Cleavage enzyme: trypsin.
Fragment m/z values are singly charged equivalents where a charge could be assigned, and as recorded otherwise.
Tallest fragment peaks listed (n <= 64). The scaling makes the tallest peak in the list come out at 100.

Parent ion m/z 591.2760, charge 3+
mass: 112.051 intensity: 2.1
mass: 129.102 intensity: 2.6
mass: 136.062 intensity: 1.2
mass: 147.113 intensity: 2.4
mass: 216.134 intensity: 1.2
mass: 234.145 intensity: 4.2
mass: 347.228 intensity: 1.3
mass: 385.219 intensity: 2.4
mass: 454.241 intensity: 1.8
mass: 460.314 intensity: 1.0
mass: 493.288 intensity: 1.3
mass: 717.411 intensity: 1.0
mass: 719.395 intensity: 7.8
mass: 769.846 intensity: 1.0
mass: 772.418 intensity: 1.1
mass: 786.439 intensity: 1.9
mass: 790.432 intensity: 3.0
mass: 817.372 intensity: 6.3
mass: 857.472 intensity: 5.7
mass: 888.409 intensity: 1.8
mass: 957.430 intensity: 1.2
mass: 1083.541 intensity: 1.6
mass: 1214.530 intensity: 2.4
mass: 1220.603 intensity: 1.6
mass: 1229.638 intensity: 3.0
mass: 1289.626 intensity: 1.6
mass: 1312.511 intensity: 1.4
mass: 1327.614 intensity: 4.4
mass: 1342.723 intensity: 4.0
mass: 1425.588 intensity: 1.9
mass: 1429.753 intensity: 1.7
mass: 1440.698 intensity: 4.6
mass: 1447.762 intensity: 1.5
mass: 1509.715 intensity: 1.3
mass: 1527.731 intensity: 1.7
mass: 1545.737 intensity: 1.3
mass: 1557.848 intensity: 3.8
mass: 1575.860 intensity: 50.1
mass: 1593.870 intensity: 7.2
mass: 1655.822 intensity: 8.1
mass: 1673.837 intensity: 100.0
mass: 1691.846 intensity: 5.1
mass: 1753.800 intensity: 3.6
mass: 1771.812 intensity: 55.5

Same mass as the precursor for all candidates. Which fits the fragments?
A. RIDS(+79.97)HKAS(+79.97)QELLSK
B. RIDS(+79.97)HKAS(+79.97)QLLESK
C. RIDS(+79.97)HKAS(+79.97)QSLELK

Option: A; peptide: RIDS(+79.97)HKAS(+79.97)QELLSK.

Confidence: near certain
Peak labels:
129.102 → y1-H2O
147.113 → y1
216.134 → y2-H2O
234.145 → y2
347.228 → y3
385.219 → b3
454.241 → b4-H3PO4
460.314 → y4
493.288 → y9-H3PO4 2+
717.411 → y6
719.395 → b6-H3PO4
769.846 → b12 2+
786.439 → y7-H3PO4
790.432 → b7-H3PO4
817.372 → b6
857.472 → y8-H3PO4
888.409 → b7
957.430 → b8-H3PO4
1083.541 → y9
1214.530 → b10-H3PO4
1220.603 → y10
1289.626 → y11-H3PO4
1312.511 → b10
1327.614 → b11-H3PO4
1425.588 → b11
1440.698 → b12-H3PO4
1527.731 → b13-H3PO4
1771.812 → prec